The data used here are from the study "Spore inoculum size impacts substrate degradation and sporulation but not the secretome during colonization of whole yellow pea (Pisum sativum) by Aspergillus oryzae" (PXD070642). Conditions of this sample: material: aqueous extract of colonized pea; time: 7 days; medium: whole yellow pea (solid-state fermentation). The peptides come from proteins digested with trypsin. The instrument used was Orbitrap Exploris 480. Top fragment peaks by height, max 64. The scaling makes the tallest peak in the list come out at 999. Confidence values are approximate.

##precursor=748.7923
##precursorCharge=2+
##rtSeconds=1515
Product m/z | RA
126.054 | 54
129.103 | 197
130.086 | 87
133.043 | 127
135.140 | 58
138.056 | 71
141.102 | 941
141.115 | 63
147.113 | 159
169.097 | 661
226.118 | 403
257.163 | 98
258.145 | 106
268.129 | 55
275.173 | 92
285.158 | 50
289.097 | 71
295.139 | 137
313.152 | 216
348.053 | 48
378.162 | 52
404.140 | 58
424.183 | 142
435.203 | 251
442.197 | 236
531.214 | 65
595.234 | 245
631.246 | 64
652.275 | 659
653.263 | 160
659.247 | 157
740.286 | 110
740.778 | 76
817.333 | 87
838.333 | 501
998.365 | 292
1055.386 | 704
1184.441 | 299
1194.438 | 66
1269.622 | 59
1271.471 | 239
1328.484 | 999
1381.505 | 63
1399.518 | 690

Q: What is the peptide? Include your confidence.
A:
* PAGSEGC(cam)WGC(cam)C(cam)QK: near certain, 99%

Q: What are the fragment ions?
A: 1328.484 [y11]; 141.102 [a2]; 1055.386 [y8]; 1399.518 [y12]; 169.097 [b2]; 838.333 [y6]; 226.118 [b3]; 1184.441 [y9]; 998.365 [y7]; 435.203 [y3]; 595.234 [y4]; 1271.471 [y10]; 442.197 [b5]; 313.152 [b4]; 129.103 [y1-H2O]; 147.113 [y1]; 659.247 [b7]; 424.183 [b5-H2O]; 295.139 [b4-H2O]; 133.043 [imm(C(cam))]; 740.286 [p-NH3^2+]; 258.145 [y2-NH3]; 257.163 [y2-H2O]; 275.173 [y2]; 130.086 [y1-NH3]; 289.097 [internal-C(cam)Q]; 1381.505 [y12-H2O]; 404.140 [internal-GC(cam)W]; 285.158 [a4]

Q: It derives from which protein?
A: AsorizinA (oeiA, A0A0H5BJN0, Aspergillus oryzae), residues 87 to 99.

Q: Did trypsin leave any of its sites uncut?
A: Count: 0.